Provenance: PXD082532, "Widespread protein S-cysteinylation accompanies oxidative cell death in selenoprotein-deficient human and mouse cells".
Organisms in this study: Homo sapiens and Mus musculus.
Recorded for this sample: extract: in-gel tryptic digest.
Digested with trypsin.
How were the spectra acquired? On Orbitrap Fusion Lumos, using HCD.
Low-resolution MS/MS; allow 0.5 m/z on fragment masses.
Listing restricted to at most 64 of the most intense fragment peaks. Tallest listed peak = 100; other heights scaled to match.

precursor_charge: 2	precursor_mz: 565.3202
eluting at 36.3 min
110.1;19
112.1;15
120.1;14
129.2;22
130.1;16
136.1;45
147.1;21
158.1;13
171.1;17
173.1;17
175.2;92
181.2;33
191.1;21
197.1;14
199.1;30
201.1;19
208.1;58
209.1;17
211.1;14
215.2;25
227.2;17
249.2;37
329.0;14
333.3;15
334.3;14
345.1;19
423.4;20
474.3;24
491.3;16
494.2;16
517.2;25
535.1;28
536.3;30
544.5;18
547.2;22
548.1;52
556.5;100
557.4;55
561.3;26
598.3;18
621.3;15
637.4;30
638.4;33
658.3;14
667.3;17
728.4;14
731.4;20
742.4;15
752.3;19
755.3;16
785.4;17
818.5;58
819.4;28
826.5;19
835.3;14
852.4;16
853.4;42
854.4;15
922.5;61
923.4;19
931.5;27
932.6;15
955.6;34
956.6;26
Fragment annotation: 175.2 y1, 474.3 y4, 561.3 y5, 731.4 y7, 818.5 y8, 931.5 y9, 199.1 b1, 826.5 b8, 955.6 b9, 158.1 y1-NH3, 638.4 b6-H2O, 171.1 a1, 556.5 precursor-H2O^2, 819.4 y8 iso1, 932.6 y9 iso1, 956.6 b9 iso1
Potential peptides:
  [+42.0106]-RISAVSVAER	leaning
Neutral mass: 1128.626 Da